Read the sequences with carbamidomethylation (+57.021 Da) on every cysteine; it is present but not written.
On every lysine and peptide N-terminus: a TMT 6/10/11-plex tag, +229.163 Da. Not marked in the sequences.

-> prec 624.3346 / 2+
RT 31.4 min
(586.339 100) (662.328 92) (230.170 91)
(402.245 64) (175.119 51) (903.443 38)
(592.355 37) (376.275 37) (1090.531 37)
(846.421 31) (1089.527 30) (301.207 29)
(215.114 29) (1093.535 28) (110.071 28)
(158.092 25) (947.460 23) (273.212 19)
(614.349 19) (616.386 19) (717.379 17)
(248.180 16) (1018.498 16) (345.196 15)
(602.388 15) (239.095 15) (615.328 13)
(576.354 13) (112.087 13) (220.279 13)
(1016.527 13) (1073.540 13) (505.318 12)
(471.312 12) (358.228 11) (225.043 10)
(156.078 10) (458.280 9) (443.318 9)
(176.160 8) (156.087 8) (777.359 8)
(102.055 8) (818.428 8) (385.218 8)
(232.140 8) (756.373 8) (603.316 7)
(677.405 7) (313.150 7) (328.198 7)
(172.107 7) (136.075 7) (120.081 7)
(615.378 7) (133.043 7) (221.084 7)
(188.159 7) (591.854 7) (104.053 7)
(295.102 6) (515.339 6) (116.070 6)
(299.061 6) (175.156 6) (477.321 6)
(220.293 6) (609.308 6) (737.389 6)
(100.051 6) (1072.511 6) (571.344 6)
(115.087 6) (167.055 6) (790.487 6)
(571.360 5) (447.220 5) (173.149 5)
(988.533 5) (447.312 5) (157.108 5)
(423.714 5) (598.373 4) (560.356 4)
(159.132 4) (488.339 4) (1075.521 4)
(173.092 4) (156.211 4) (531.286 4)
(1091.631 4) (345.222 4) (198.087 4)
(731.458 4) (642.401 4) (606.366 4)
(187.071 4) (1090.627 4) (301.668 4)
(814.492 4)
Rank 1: AGLDMEGLGR
Reliability: secure, 99%
Modified residues: only the fixed ones
Elemental formula: C49[13C]4H91N14[15N]O17S
Calculated monoisotopic mass: 1246.6543 Da
Error: +0.3 ppm
Backbone bonds with an ion: 9 of 9
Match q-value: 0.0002
From protein: DNA ligase (ligA, A0ABX6ND56)
Protein's organism: Oceanidesulfovibrio marinus
Precursor neutral mass: 1246.655 Da
Residues the ladder does not order: none
Peak labels:
b4: 586.339
y6: 662.328
whole tag: 230.170
y4: 402.245
y1: 175.119
b7: 903.443
b6: 846.421
b1: 301.207
y2-NH3: 215.114
y1-NH3: 158.092
y9: 947.460
a1: 273.212
b5: 717.379
precursor-H2O^2+: 615.328
imm R-NH3: 112.087
b8: 1016.527
b9: 1073.540
b3: 471.312
b2: 358.228
a3: 443.318
y7: 777.359
imm E: 102.055
a6: 818.428
y4-NH3: 385.218
y2: 232.140
y3-NH3: 328.198
imm M: 104.053
a8: 988.533
y1-H2O: 157.108
y5: 531.286
y3: 345.222
internal EG: 187.071
Likely co-fragmented peptide: DILAETK, charge 2, m/z 624.38; its peaks: y1 376.275, b2 458.280, y2 477.321, b3 571.360, y3 606.366, b4 642.401, y4 677.405, y5 790.487

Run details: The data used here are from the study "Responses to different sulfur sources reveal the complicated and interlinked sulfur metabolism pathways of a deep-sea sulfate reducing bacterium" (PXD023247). Material from Oceanidesulfovibrio marinus was analysed. Peptides were generated by digestion with trypsin. Acquired on Q Exactive Plus with HCD.